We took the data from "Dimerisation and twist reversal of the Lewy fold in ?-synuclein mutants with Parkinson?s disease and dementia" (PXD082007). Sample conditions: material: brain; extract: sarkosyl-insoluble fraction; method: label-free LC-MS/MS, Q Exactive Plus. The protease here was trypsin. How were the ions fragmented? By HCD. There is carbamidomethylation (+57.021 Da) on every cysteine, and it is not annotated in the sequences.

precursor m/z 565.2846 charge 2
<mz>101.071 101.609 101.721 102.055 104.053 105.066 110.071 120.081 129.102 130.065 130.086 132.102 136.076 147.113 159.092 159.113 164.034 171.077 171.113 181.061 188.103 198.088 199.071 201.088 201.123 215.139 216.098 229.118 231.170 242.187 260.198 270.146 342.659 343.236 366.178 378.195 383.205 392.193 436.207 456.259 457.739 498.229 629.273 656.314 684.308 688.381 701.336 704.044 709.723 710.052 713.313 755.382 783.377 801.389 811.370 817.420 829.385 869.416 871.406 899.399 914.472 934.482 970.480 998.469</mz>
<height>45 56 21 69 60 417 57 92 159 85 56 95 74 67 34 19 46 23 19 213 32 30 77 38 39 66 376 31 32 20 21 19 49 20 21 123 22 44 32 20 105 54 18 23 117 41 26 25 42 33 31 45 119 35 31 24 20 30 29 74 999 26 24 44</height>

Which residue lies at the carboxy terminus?
Leucine or isoleucine, symbol L/I.

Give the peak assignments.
{"y1": 132.102, "y2": 231.170, "y5": 688.381, "y6": 817.420, "y7": 914.472, "y7 2+": 457.739, "b2": 216.098, "b7": 899.399, "b8": 998.469, "b2-H2O": 198.088, "b2-NH3": 199.071, "a2": 188.103, "a7": 871.406, "a8": 970.480, "internal-PER": 383.205, "internal-PERD": 498.229, "internal-PERDW": 684.308, "internal-PERDWV": 783.377, "Imm-Q": 101.071, "Imm-E": 102.055, "Imm-W": 159.092}

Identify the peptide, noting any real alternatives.
SQPERDWVL
Match confidence: 99%
Close rivals: nothing close